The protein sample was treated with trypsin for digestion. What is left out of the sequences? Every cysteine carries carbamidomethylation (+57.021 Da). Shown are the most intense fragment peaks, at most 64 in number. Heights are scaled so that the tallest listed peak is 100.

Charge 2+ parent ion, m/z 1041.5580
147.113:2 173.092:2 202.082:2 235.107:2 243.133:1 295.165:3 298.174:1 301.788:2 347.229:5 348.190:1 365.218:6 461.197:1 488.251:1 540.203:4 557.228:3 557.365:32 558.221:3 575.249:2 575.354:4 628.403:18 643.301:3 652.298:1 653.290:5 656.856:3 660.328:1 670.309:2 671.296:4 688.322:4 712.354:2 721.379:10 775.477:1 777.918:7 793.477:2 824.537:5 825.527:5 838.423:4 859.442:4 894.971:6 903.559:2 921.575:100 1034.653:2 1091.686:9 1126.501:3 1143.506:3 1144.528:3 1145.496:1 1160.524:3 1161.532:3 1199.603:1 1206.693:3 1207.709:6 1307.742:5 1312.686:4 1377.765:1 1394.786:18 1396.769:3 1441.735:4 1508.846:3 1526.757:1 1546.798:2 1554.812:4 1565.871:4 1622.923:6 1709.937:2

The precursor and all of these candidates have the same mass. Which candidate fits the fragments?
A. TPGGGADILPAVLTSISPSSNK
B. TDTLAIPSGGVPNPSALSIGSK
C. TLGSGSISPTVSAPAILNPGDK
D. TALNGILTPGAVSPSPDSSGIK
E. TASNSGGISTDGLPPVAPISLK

E
Count of matched b and y ions: 2 for A, 1 for B, 1 for C, 2 for D and 16 for E.

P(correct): 0.99
Peak identities:
mz,ion
147.113,y1
173.092,b2
202.082,int SN
298.174,int PIS
347.229,y3
365.218,int GLPP
461.197,b5
557.228,b7-H2O
557.365,y5
558.221,b7-NH3
575.249,b7
575.354,int PPVAPI
628.403,y6
660.328,a8
670.309,b8-H2O
671.296,b8-NH3
688.322,b8
824.537,y8
903.559,y9-H2O
921.575,y9
1034.653,y10
1091.686,y11
1143.506,b13-H2O
1144.528,b13-NH3
1161.532,b13
1206.693,y12
1307.742,y13
1377.765,y14-NH3
1394.786,y14